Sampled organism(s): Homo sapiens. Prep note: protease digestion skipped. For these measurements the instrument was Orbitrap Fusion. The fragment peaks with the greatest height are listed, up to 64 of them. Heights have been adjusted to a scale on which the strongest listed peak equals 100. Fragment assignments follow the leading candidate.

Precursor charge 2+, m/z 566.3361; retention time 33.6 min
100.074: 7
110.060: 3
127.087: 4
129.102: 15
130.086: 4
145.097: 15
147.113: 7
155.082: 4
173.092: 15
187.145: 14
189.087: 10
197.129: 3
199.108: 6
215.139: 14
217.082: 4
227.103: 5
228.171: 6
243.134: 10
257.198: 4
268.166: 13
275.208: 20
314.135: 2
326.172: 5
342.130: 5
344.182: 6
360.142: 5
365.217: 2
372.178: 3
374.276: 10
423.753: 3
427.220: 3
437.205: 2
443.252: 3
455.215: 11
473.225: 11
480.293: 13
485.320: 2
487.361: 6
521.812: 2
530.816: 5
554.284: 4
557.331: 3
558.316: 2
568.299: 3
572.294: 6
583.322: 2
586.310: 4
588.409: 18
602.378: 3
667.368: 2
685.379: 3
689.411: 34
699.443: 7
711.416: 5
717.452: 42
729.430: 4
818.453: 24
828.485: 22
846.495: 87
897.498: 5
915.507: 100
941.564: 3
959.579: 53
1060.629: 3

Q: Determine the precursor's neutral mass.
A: 1130.658 Da = 2 × (m/z − 1.00728).

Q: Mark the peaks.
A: y(1)-H2O+ (129.102); y(1)-NH3+ (130.086); a(2)+ (145.097); y(1)+ (147.113); b(2)-H2O+ (155.082); b(2)+ (173.092); int TL-CO (187.145); int TL-H2O (197.129); int TL (215.139); int VK (228.171); int LE (243.134); y(2)-H2O+ (257.198); b(3)-H2O+ (268.166); y(2)+ (275.208); int TLE-H2O (326.172); int EET-H2O (342.130); int TLE (344.182); int EET (360.142); int LEE (372.178); y(3)+ (374.276); y(7)++ (423.753); int ETLV (443.252); int TLEE (473.225); y(8)++ (480.293); y(4)+ (487.361); y(9)-H2O++ (521.812); y(9)++ (530.816); parent-H2O++ (557.331); y(5)+ (588.409); y(6)-H2O+ (699.443); y(6)+ (717.452); y(7)-H2O+ (828.485); y(7)+ (846.495); y(8)-H2O+ (941.564); y(8)+ (959.579); y(9)+ (1060.629)

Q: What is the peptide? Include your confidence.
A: ATLEETLVKK (prob. 99%)

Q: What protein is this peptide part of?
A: PIN2/TERF1-interacting telomerase inhibitor 1 (PINX1, Q96BK5), residues 312 to 321.

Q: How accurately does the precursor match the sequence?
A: Error +2.6 ppm vs. calculated m/z 566.3346.

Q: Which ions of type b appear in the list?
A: b2.